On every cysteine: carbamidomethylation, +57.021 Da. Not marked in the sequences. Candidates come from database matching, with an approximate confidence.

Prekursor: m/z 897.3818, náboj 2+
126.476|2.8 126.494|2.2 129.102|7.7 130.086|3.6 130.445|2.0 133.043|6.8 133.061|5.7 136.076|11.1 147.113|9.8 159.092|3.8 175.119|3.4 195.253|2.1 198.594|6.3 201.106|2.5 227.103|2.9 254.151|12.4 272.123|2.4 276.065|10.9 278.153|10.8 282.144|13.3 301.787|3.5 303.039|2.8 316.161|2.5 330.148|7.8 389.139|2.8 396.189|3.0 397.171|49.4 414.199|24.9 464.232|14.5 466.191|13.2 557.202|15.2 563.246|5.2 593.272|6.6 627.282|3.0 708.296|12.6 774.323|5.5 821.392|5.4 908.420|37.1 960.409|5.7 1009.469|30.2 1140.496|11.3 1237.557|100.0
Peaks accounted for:
y1 +K 147.113
y2 +M 278.153
y3 +W 464.232
y4 +E 593.272
y5 +D 708.296
y6 +L 821.392
y7 +S 908.420
y8 +T 1009.469
y9 +M 1140.496
y10 +P 1237.557
b3 +[Gln->pyro-Glu]-QGI 282.144
b4 +D 397.171
b5 +C 557.202
y1-H2O 129.102
y1-NH3 130.086
a3 254.151
int. DC 276.065
int. PMT 330.148
C(cam) immonium 133.043
W immonium 159.092
Potential peptides:
- [Gln->pyro-Glu]-QGIDCPMTSLDEWMK, probability 0.99
PTMs: cyclisation to pyroglutamate on the N-terminus; Elemental formula: C76H116N18O26S3; Mass error: +1.1 ppm; Matched intensity: 76%; Backbone bonds with an ion: 12 of 14; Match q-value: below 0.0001; Protein match: NmrA-like domain-containing protein (SMACR_07463, A0A8S8ZD97); Taxon: Sordaria macrospora; Measured neutral mass: 1792.749 Da

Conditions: Sample from Sordaria macrospora. Experimental condition: strain: R19027 (wild type); genotype: wild type; genome: PRJNA391581; material: mycelium; time: 7 days; medium: BMM liquid medium; method: trypsin digestion, pH 8. Protease for the digest: trypsin.